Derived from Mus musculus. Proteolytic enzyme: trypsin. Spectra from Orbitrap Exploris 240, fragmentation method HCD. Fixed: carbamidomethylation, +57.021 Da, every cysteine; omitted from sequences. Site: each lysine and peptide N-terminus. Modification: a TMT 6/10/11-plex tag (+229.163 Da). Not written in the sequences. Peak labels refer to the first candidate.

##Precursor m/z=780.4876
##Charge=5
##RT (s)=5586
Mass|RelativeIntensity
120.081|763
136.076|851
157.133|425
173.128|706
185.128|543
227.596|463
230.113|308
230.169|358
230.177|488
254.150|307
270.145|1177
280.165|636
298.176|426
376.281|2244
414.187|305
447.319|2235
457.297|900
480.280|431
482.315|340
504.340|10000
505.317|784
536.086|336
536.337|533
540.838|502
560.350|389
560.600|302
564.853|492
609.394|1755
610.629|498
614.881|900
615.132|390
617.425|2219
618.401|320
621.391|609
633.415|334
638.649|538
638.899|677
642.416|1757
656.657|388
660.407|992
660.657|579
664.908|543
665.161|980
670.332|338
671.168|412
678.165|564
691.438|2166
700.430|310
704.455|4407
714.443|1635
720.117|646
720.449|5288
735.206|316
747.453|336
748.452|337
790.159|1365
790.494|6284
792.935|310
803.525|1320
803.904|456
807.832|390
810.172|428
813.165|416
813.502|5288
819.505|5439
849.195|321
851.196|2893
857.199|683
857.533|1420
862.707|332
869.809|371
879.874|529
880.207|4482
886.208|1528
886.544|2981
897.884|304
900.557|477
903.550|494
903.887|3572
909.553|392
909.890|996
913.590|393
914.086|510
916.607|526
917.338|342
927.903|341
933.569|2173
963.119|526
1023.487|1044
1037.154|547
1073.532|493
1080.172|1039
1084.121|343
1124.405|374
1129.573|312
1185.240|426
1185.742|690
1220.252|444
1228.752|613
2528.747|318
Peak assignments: y1 +K 376.281 | y2 +A 447.319 | y3 +G 504.340 | y4 +L 617.425 | y5 +S 704.455 | y6 +V 803.525 | y7 +L 916.607 | b7++ 621.391 | b10++ +KNI 913.590 | b10+++ 609.394 | b11++ +V 963.119 | b11+++ 642.416 | b12+++ +F 691.438 | b13++ +S 1080.172 | b13+++ 720.449 | b15++ +PL 1185.240 | b15+++ 790.494 | b16++ +S 1228.752 | b16+++ 819.505 | b17+++ +I 857.199 | b18+++ +S 886.208 | b19+++ +A 909.890 | b20+++ +A 933.569 | y15-NH3++ 813.502 | b16-NH3++ 1220.252 | internal-AL-CO 157.133 | internal-AL 185.128 | internal-SPL-H2O 280.165 | internal-SPL 298.176 | imm. F 120.081 | b17+++ isotope 857.533 | b18+++ isotope 886.544 | b10++ isotope 914.086 | b15++ isotope 1185.742
Putative IDs: {"LALKNQDKNIVFSPLSISAALALVSLGAK": 0.99}
Formula: C168[13C]16H313N39[15N]4O47
Monoisotopic mass: 3897.3842 Da
Precursor mass error: +4.5 ppm
Bonds covered: 18 of 28
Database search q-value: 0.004
Protein: Serine (or cysteine) peptidase inhibitor, clade A, member 3K (Serpina3k, A0A0R4J0I1)
Location: 63-91
Taxon: Mus musculus
Measured neutral mass: 3897.402 Da